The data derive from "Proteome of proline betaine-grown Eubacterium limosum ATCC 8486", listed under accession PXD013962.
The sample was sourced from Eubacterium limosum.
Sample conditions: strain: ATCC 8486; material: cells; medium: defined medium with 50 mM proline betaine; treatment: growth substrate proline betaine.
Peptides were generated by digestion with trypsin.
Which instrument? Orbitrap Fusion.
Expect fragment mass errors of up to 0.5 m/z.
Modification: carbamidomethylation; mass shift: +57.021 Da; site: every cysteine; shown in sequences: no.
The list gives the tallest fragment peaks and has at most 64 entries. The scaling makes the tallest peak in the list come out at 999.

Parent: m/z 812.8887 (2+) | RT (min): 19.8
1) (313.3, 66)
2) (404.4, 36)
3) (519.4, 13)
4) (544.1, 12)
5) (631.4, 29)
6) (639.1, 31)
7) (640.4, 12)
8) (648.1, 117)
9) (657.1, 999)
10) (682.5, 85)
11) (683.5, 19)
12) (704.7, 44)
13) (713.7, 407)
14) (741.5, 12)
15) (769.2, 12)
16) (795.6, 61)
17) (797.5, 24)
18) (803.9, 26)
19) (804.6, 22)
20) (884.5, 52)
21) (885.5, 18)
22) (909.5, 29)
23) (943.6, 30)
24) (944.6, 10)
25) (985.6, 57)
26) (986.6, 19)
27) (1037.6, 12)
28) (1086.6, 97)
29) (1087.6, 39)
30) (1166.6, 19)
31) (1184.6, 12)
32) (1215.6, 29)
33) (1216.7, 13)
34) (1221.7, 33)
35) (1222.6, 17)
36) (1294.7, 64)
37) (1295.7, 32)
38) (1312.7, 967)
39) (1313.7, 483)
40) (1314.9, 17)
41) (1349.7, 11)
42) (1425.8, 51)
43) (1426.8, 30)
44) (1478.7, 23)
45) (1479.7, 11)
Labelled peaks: y3 (404.4) | y4 (519.4) | y5 (682.5) | y6 (797.5) | y7 (884.5) | y8 (985.6) | y9 (1086.6) | y10 (1215.6) | y11 (1312.7) | y11++ (657.1) | y12 (1425.8) | y12++ (713.7) | b3 (313.3) | b6 (640.4) | b7 (741.5) | b9 (943.6) | b11 (1221.7) | b12 (1349.7) | b13 (1478.7) | y11-H2O (1294.7) | y11-H2O++ (648.1) | precursor-H2O++ (803.9) | y5 iso1 (683.5) | y7 iso1 (885.5) | b9 iso1 (944.6) | y8 iso1 (986.6) | y9 iso1 (1087.6) | y10 iso1 (1216.7) | b11 iso1 (1222.6) | y11 iso1 (1313.7) | y12 iso1 (1426.8) | b13 iso1 (1479.7)
Suggested sequence: AQIPETTSDYDKEK, confident
PTMs: none
Calculated mass: 1623.7628 Da
Backbone bonds with an ion: 12 of 13
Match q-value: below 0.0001